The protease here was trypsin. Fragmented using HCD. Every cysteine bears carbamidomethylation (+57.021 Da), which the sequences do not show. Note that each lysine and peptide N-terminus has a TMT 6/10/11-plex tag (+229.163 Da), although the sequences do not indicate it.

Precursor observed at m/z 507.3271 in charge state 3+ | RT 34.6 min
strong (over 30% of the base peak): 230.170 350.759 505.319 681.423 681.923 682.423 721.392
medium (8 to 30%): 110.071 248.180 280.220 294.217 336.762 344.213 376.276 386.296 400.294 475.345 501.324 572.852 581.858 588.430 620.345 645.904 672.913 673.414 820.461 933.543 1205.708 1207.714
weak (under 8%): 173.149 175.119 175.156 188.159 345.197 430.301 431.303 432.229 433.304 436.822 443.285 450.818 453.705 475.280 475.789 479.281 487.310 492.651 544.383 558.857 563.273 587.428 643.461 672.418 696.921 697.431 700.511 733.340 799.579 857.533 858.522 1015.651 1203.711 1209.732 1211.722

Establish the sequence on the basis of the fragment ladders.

With a charge of 3+, the precursor at m/z 507.3271 amounts to 1518.959 Da as a neutral molecule.

With water plus a proton (19.018) as the starting point, the y ladder from the C-terminus reads:
y1 376.276: +357.258 = K(+229.16)
y2 505.319: +129.043 = E
y3 620.345: +115.026 = D
y4 721.392: +101.047 = T
y5 820.461: +99.069 = V
y6 933.543: +113.082 = L/I
Step from the last y ion to MH+: 586.42 = K(+229.16) with the terminal +229.16

b series read N-terminus first; origin at a proton (1.007):
b1 587.428: +586.421 = K(+229.16) with the terminal +229.16
b2 700.511: +113.083 = L/I
b3 799.579: +99.068 = V
b5 1015.651: +216.072 = a gap that fits D + T, or E + S (order open)
Interval from the last b ion to the full peptide (MH+ less H2O): 486.31 = a gap that fits E + K(+229.16) (order open)

Result: KLVTDEK, 1518.959 Da (calculated). These steps cannot tell L from I.

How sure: 0.99
Assignments: 230.170: tag ion, 350.759: b2²⁺, 721.392: y4, 505.319: y2, 400.294: b3²⁺, 376.276: y1, 294.217: b1²⁺, 620.345: y3, 820.461: y5, 933.543: y6, 501.324: p-H2O³⁺, 572.852: b6²⁺, 450.818: b4²⁺, 587.428: b1, 1015.651: b5, 700.511: b2, 799.579: b3, 487.310: y2-H2O